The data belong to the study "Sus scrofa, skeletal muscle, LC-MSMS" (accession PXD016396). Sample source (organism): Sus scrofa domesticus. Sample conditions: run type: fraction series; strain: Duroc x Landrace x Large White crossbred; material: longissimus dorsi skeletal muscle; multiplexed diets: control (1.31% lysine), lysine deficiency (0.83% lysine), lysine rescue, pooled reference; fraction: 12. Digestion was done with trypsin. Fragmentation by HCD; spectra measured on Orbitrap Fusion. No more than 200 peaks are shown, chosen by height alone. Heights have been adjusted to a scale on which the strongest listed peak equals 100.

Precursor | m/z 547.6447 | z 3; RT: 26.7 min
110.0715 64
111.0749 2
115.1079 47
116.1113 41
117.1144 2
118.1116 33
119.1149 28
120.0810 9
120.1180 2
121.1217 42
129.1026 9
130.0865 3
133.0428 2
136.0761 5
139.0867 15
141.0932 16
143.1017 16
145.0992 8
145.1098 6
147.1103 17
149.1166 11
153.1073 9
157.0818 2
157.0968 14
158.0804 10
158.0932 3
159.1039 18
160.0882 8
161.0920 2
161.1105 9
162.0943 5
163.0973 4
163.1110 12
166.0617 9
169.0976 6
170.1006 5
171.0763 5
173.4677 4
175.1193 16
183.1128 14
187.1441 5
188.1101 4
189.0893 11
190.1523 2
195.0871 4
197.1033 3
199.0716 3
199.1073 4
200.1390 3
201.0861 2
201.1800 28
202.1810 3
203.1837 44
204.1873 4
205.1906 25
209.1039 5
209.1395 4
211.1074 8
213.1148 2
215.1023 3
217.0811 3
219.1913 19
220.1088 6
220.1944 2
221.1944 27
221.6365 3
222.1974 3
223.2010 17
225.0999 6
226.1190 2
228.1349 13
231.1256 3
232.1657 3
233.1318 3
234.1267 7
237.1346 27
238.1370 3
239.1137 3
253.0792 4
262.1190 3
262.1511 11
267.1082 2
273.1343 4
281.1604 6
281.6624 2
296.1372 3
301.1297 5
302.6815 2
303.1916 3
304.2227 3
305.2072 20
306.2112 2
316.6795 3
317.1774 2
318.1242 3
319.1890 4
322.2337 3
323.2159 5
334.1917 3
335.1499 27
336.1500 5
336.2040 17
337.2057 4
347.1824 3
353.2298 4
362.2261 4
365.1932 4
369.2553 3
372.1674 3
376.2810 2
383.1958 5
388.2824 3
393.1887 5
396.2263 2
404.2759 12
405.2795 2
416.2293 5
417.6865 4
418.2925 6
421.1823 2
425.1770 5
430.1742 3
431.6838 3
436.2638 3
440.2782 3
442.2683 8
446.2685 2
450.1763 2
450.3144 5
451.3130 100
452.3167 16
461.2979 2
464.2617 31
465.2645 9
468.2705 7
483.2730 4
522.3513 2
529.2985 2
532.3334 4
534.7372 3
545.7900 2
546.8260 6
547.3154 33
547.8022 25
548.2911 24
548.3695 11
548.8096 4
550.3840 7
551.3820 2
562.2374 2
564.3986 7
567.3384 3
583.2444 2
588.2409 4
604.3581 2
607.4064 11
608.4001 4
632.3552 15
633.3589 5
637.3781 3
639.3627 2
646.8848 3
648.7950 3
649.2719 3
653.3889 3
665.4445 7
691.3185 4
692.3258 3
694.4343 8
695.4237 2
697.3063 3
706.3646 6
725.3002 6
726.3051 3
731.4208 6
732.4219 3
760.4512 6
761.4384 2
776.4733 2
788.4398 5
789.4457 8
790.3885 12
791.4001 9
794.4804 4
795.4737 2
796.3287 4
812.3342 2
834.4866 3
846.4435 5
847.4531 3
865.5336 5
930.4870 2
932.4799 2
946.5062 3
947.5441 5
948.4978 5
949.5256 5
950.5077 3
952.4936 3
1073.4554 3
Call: VHVQPAVDTSGVK[+304.2054]
P(correct): 0.99
Modifications: an iTRAQ 8-plex tag on K13 | Calculated mass: 1639.9200 Da | Error: -4.7 ppm | Order taken from the database: V1-H2
Assignments: 110.0715 is H immonium, 111.0749 is H immonium+i, 115.1079 is tag reporter, 116.1113 is tag reporter, 117.1144 is tag reporter, 118.1116 is tag reporter, 119.1149 is tag reporter, 120.1180 is tag reporter, 121.1217 is tag reporter, 209.1395 is a2, 237.1346 is b2, 238.1370 is b2+i, 281.1604 is b5(2+), 281.6624 is b5(2+)+i, 316.6795 is b6(2+), 336.2040 is b3, 337.2057 is b3+i, 365.1932 is internal HVQ, 396.2263 is internal VQPA, 436.2638 is a4, 451.3130 is y1, 452.3167 is y1+i, 464.2617 is b4, 465.2645 is b4+i, 550.3840 is y2, 551.3820 is y2+i, 604.3581 is a6, 607.4064 is y3, 632.3552 is b6, 633.3589 is b6+i, 694.4343 is y4, 731.4208 is b7, 732.4219 is b7+i, 795.4737 is y5, 846.4435 is b8, 847.4531 is b8+i